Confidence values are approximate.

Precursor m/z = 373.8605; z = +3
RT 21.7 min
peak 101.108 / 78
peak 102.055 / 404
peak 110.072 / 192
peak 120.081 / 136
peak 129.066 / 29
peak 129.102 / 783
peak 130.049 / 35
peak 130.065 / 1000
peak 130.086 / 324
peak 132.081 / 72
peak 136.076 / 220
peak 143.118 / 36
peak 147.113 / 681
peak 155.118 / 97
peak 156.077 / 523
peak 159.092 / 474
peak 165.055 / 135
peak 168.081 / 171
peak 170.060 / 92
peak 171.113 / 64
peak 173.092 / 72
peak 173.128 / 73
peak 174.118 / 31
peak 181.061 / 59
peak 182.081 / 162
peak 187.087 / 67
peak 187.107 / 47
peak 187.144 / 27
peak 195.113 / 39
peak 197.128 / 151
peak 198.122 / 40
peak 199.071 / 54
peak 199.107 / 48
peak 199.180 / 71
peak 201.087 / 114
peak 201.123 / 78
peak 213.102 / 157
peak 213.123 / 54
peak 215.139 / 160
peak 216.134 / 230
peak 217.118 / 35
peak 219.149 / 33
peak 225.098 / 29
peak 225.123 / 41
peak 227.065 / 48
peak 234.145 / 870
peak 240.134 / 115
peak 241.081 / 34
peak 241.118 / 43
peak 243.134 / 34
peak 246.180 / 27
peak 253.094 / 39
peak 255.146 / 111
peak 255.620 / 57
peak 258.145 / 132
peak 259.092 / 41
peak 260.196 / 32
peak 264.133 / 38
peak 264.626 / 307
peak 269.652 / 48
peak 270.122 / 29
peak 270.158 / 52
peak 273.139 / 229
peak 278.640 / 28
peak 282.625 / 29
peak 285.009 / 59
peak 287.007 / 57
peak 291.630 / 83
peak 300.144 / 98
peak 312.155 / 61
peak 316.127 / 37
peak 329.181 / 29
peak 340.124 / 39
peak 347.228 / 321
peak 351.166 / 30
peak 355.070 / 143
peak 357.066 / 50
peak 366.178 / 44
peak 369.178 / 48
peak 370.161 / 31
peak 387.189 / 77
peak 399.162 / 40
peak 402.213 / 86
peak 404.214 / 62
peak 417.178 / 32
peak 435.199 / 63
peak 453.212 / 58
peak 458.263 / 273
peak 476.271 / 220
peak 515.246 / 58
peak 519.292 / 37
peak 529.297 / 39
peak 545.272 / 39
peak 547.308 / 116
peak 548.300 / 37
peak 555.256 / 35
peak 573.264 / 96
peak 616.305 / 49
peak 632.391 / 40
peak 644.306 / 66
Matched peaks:
  101.108 a1+
  102.055 imm E
  129.102 y1-H2O+
  130.086 y1-NH3+
  147.113 y1+
  159.092 imm W
  174.118 y3++
  216.134 y2-H2O+
  217.118 y2-NH3+
  234.145 y2+
  240.134 b2-H2O+
  241.118 b2-NH3+
  258.145 b2+
  347.228 y3+
  369.178 b3-H2O+
  370.161 b3-NH3+
  387.189 b3+
  458.263 y4-H2O+
  476.271 y4+
  529.297 y5-H2O+
  545.272 a4+
  547.308 y5+
  555.256 b4-H2O+
  573.264 b4+
  616.305 a5+
  644.306 b5+
ID: KEEWAELSK [almost certain, 99%]
Chemical formula: C50H78N12O17; Monoisotopic mass: 1118.5608 Da; Bond coverage: 7 of 8; Neutral mass: 1118.560 Da; Residues whose order the peaks leave open: K1-E2

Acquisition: The digesting enzyme was trypsin. Mass spectrometer Q Exactive HF, fragmentation HCD.